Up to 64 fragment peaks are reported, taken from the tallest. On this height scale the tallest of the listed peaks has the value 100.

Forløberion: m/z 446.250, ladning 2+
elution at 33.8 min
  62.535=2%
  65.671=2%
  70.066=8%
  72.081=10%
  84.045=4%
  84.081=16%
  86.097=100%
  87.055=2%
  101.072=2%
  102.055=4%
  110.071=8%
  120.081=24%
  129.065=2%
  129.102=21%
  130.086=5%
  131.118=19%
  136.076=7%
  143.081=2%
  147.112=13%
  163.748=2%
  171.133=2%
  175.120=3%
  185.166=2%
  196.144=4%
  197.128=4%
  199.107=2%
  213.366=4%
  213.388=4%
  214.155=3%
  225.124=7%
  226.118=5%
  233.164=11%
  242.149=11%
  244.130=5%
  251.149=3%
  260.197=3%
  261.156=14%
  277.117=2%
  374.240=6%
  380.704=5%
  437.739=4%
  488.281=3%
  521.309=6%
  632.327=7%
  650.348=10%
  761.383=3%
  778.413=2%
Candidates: {"LQEFLNK": 0.99}
Calculated monoisotopic mass: 890.4862 Da | Cleavages seen: 6 of 6 | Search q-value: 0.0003 | Observed mass: 890.485 Da
Ions assigned:
immonium E-H2O 84.045
immonium K-NH3 84.081
immonium L/I 86.097
immonium N 87.055
immonium Q 101.072
immonium E 102.055
immonium F 120.081
y1-H2O 129.102
y1-NH3 130.086
y1 147.112
a2 214.155
b2-NH3 225.124
b2 242.149
y2-NH3 244.130
y2 261.156
int. EF 277.117
y3 374.240
y6-H2O++ 380.704
parent-NH3++ 437.739
y4 521.309
y5 650.348
y6-NH3 761.383
y6 778.413

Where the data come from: The sample originates from Maribacter sp. MAR_2009_72. The sample: strain: MAR_2009_72 (DSM 29384); material: cells; medium: HaHa_100V with 0.3 g/L casamino acids; treatment: galactose; dose: 2 g/L; time: harvest at OD600 0.25. The protease used was trypsin. Instrument used: Q Exactive HF. Fragmentation used: HCD.